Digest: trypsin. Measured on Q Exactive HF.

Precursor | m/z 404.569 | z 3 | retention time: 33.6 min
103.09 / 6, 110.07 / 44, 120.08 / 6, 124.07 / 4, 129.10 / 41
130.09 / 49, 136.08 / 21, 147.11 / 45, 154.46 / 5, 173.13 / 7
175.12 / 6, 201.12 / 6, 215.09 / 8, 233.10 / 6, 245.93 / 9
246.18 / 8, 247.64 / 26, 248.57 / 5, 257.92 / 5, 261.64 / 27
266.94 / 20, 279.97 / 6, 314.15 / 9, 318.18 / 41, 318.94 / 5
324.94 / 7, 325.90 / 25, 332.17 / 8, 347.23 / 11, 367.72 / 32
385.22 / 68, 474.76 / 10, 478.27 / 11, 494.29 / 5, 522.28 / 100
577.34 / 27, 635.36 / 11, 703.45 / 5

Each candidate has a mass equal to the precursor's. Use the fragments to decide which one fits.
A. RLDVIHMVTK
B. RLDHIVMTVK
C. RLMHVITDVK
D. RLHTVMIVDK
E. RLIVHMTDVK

The answer is B, RLDHIVMTVK.

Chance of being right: 99%
Peaks accounted for: 147.11 is y1, 246.18 is y2, 347.23 is y3, 577.34 is y5, 385.22 is b3, 522.28 is b4, 261.64 is b4++, 635.36 is b5, 318.18 is b5++, 367.72 is b6++, 129.10 is y1-H2O, 130.09 is y1-NH3, 474.76 is b8-H2O++, 494.29 is a4, 173.13 is internal TV-CO, 201.12 is internal TV, 215.09 is internal MT-H2O, 233.10 is internal MT, 314.15 is internal VMT-H2O, 332.17 is internal VMT, 110.07 is imm. H